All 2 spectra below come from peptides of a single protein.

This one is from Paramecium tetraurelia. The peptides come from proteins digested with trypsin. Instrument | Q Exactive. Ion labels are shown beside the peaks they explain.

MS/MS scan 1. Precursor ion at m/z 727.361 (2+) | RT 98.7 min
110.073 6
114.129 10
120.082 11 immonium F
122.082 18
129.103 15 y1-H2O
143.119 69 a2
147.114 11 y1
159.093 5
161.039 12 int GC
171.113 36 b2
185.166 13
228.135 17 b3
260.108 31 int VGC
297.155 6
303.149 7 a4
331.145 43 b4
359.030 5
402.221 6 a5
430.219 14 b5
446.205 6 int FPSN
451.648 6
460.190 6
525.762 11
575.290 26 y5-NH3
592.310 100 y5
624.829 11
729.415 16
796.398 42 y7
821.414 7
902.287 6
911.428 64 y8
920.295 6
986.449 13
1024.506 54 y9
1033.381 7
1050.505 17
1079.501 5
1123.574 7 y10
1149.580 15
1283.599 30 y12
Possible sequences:
  AVGCVIDGFPSNFK (0.99)

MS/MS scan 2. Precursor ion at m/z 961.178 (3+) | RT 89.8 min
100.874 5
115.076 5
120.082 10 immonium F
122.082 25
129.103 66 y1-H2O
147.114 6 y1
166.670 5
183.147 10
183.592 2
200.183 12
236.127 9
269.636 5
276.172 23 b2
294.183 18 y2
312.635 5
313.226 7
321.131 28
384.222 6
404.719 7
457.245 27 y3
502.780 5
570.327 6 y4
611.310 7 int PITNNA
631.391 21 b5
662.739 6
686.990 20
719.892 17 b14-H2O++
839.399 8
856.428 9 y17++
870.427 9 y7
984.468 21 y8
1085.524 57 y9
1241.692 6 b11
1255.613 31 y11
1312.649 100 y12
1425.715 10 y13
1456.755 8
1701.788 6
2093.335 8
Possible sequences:
  FKNLKPITNNAGGTLGGITNGENIYFK (0.99)

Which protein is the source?
chorismate synthase (GSPATT00016892001, A0DHI8).

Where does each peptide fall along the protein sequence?
AVGCVIDGFPSNFK (20-33), FKNLKPITNNAGGTLGGITNGENIYFK (275-301).

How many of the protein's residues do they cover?
11% of the protein: 41 of 362 residues.